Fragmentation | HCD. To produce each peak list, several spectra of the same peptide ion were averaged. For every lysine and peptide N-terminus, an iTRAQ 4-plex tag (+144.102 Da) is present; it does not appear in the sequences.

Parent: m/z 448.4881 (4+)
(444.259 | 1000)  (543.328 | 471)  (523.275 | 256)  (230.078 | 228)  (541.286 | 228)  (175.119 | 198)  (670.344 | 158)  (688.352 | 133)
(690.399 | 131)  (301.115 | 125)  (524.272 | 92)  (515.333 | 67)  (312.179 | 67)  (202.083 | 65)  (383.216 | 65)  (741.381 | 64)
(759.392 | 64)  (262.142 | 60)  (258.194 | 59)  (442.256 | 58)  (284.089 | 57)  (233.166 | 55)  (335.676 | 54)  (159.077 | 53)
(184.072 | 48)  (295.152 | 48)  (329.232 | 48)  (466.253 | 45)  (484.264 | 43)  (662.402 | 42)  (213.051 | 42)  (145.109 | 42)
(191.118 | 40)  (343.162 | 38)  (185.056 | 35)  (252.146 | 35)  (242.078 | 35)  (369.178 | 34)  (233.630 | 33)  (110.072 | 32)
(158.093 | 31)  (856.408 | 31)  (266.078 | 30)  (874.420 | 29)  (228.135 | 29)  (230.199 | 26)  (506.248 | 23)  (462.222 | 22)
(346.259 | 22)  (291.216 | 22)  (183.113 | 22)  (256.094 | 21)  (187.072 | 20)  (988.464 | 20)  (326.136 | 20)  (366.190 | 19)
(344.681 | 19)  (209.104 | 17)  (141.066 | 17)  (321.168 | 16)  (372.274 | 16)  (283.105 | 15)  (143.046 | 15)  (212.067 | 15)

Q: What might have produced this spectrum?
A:
1. LADVFINDAFGTAHR	secure

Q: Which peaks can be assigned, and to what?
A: 110.072 is imm(H); 141.066 is internal-GT-H2O; 145.109 is whole tag; 158.093 is y1-NH3; 159.077 is internal-GT; 175.119 is y1; 187.072 is internal-AD; 202.083 is internal-ND-CO; 209.104 is internal-AH; 228.135 is internal-IN; 230.078 is internal-ND; 230.199 is a1; 233.630 is y4-H2O++; 258.194 is b1; 262.142 is y5-H2O++; 295.152 is y2-NH3; 301.115 is internal-NDA; 312.179 is y2; 329.232 is b2; 335.676 is y6-H2O++; 343.162 is internal-IND; 344.681 is y6++; 366.190 is y3-NH3; 383.216 is y3; 444.259 is b3; 466.253 is y4-H2O; 484.264 is y4; 515.333 is a4; 523.275 is y5-H2O; 524.272 is y5-H2O isotope; 541.286 is y5; 543.328 is b4; 662.402 is a5; 670.344 is y6-H2O; 688.352 is y6; 690.399 is b5; 741.381 is y7-H2O; 759.392 is y7; 856.408 is y8-H2O; 874.420 is y8; 988.464 is y9

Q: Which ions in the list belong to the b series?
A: b1, b2, b3, b4 and b5.

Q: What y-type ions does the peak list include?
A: y1, y2, y3, y4, y5, y6, y7, y8 and y9.

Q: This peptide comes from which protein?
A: Phosphoglycerate kinase (PGK, P27362), residues 156 to 170.

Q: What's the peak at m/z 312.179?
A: The annotation at m/z 312.179 is y2, which stands for the last 2 residues (HR), charge 1+.